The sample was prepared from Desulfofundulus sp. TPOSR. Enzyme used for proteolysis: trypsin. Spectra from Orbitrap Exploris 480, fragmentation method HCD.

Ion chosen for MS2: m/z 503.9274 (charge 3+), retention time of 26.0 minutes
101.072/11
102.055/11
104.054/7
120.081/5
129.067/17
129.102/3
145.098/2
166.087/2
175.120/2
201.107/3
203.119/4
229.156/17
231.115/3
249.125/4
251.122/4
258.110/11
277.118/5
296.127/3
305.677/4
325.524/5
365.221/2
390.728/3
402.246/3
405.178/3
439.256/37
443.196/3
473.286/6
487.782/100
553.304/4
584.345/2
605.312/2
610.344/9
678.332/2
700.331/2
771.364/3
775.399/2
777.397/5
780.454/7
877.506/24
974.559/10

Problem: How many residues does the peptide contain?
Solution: 15 residues in total.

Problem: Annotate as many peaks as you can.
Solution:
m/z 101.07: a2
m/z 102.06: imm(E)
m/z 104.05: imm(M)
m/z 120.08: imm(F)
m/z 129.07: b2
m/z 175.12: y1
m/z 249.13: internal EF-CO
m/z 258.11: b3
m/z 277.12: internal EF
m/z 305.68: y6^2
m/z 365.22: internal PPGI
m/z 390.73: y8^2
m/z 402.25: y4
m/z 405.18: b4
m/z 439.26: y9^2
m/z 473.29: y5
m/z 487.78: y10^2
m/z 553.30: y11^2
m/z 610.34: y6
m/z 780.45: y8
m/z 877.51: y9
m/z 974.56: y10

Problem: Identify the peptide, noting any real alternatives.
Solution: GAEFMPPGIHAGGLR
ID confidence: confident, 99%
Competing matches: none in contention